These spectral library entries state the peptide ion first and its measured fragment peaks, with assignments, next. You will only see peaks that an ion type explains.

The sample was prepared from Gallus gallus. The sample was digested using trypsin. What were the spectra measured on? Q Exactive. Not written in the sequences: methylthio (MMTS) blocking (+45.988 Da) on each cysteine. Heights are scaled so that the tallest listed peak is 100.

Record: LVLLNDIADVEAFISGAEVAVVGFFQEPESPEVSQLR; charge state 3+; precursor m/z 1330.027
<peaks>
1947.9912 5.5 y17
1848.9120 17.5 y16
1749.8433 43.4 y15
1732.8224 2.8 y15-NH3
1692.8207 13.0 y14
1545.7557 23.8 y13
1526.8416 5.0 b14
1413.7604 10.6 b13
1398.6866 20.9 y12
1396.7352 2.7 b13-NH3
1381.6614 8.3 y12-NH3
1270.6279 30.2 y11
1266.6930 11.3 b12
1252.6182 4.6 y11-H2O
1195.6567 6.1 b11
1141.5851 100.0 y10
1066.6179 8.4 b10
1048.5944 2.5 b10-H2O
1044.5315 2.5 y9
967.5460 8.4 b9
915.4893 18.7 y8
852.5178 4.4 b8
828.4593 27.7 y7
781.4818 4.9 b7
713.3883 3.6 y6-H2O
668.3978 9.3 b6
651.3766 3.6 b6-NH3
602.3625 7.5 y5
571.2986 2.8 y10++
553.3676 2.7 b5
503.2939 15.7 y4
456.2489 6.7 int. LLND
444.2094 3.3 int. EVSQ
405.1771 3.3 int. FQE
345.1407 7.9 int. SGAE
343.1609 4.5 int. LND
314.1356 2.8 int. PES
300.1555 3.6 int. DIA
288.2025 3.4 y2
276.1349 5.1 int. FQ
216.0984 2.6 int. SQ
213.1598 10.0 b2
175.1201 7.8 y1
120.0810 17.0 immonium F
</peaks>
Assignment confidence: 99%

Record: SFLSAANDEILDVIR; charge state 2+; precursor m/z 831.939
<peaks>
1315.6909 59.0 y12
1228.6340 35.0 y11
1157.6116 68.5 y10
1086.5769 56.2 y9
972.5231 24.6 y8
857.5040 25.4 y7
728.4636 17.8 y6
615.3798 25.1 y5
435.2266 6.4 b4
417.2158 9.5 b4-H2O
348.1923 37.9 b3
288.2036 8.5 y2
235.1082 85.7 b2
207.1129 70.2 a2
175.1194 50.2 y1
120.0811 100.0 immonium F
</peaks>
Assignment confidence: 99%